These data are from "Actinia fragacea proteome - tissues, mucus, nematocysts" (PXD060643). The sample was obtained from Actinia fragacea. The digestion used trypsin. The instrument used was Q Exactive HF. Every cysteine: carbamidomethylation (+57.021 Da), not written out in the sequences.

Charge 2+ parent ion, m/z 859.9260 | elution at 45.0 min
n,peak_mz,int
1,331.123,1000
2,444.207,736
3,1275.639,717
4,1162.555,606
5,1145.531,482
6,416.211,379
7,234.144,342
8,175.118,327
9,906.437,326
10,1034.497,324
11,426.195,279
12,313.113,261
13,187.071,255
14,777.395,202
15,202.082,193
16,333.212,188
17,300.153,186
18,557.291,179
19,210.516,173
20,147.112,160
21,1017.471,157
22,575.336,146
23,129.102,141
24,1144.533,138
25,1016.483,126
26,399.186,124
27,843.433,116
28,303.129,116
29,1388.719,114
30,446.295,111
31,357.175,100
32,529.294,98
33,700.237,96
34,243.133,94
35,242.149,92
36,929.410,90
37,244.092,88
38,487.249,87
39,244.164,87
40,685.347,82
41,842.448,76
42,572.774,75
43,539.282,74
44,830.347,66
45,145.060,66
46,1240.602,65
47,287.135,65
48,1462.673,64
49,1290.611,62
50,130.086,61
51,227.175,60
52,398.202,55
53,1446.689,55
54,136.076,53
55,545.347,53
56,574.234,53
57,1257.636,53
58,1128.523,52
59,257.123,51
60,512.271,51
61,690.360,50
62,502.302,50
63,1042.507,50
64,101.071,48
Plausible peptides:
1) SGGEIIQQESDELVSK [99%]
PTMs: none; Precursor error: +0.2 ppm; Share of listed intensity explained: 81%; Backbone bonds with an ion: 14 of 15; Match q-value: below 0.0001; Protein: Uncharacterized protein LOC116306030 (LOC116306030, A0A6P8IXT6); Observed mass: 1717.837 Da; Residues the ladder does not order: S1-G2
Fragment ions: Q immonium (101.071), y1-18 (129.102), y1-17 (130.086), b2 (145.060), y1 (147.112), internal GE (187.071), b3 (202.082), internal II (227.175), y2 (234.144), internal IQ (242.149), internal EI (243.133), internal GGE (244.092), internal QQ (257.123), internal GEI (300.153), a4 (303.129), b4-18 (313.113), b4 (331.123), y3 (333.212), internal GGEI (357.175), a5 (416.211), b5-18 (426.195), b5 (444.207), y4 (446.295), a6 (529.294), b6-18 (539.282), b6 (557.291), y10-18^2 (572.774), y5 (575.336), b7 (685.347), y6 (690.360), y7 (777.395), y8 (906.437), y9-18 (1016.483), y9-17 (1017.471), y9 (1034.497), y10-17 (1145.531), y10 (1162.555), y11-18 (1257.636), y11 (1275.639), y12 (1388.719)